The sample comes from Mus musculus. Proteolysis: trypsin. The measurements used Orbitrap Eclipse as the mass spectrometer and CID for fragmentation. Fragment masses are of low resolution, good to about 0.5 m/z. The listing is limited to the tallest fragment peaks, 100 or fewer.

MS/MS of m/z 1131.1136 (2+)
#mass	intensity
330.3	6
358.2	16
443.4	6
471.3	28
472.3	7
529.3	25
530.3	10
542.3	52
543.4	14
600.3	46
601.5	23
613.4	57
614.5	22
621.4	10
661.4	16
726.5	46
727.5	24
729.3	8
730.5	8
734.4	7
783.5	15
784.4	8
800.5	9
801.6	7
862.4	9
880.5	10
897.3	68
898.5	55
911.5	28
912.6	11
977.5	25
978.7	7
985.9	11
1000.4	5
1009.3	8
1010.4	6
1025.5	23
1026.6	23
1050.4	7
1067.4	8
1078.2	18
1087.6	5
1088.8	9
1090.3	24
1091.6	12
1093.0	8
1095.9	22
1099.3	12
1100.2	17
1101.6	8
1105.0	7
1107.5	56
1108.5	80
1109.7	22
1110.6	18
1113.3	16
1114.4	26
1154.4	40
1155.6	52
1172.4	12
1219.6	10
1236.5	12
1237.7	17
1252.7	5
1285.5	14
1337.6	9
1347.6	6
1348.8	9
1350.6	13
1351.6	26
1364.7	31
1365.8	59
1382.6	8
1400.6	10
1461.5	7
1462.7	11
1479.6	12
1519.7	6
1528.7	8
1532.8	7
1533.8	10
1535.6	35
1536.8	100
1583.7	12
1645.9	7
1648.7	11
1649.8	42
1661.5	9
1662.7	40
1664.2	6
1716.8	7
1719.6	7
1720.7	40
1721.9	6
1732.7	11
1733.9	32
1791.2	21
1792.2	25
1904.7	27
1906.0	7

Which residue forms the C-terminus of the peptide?
R (arginine).

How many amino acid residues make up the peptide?
Length: 19 residues.

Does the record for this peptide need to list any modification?
The answer is yes: a TMT 6/10/11-plex tag on the N-terminus.

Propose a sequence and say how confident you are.
* [+229.1629]-QLAALGQNEPLPAEAPWAR [very strong]

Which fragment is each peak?
y4 529.3
y5 600.3
y6 729.3
y7 800.5
y8 897.3
y10 1107.5
y11 1236.5
y12 1350.6
y14 1535.6
y15 1648.7
b1 358.2
b2 471.3
b3 542.3
b4 613.4
b5 726.5
b6 783.5
b7 911.5
b8 1025.5
b11 1364.7
b13 1532.8
y8-NH3 880.5
y11-NH3 1219.6
b11-NH3 1347.6
a1 330.3
a2 443.4
b2 isotope 472.3
y4 isotope 530.3
b3 isotope 543.4
y5 isotope 601.5
b4 isotope 614.5
b5 isotope 727.5
b6 isotope 784.4
b7 isotope 912.6

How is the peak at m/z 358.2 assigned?
At m/z 358.2 the ion is b1, which denotes the first residue (Q), charge 1+.

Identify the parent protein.
Rho guanine nucleotide exchange factor 2 (Arhgef2, Q60875), residues 858 to 876.

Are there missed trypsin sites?
Zero.